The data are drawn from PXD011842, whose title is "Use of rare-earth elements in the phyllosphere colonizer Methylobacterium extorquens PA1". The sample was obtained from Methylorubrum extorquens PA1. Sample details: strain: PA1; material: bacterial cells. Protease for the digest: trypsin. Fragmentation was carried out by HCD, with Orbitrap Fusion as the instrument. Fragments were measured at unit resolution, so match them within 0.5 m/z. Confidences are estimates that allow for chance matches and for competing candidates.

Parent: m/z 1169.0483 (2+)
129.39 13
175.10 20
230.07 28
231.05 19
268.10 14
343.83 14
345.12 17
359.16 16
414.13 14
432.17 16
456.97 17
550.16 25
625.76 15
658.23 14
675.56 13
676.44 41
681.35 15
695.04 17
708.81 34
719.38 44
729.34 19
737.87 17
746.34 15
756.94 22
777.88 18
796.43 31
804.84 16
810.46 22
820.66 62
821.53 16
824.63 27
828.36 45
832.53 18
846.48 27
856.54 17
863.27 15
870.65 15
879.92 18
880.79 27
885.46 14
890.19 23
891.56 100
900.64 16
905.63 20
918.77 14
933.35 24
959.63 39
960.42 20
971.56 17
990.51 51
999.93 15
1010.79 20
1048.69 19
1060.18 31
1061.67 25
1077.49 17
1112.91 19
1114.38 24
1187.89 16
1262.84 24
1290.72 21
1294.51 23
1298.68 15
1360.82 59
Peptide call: (cam)-SGETEDSTIADLAVATNC(cam)GQIK, 35%; alternatively anything else, 65%
Marked peaks: 414.13: b4-H2O, 432.17: b4, 658.23: b6-H2O, 676.44: b6, 719.38: y6, 820.66: y7, 821.53: y7 isotope, 846.48: b8-H2O, 891.56: y8, 959.63: b9-H2O, 990.51: y9, 1048.69: b10, 1061.67: y10, 1360.82: y13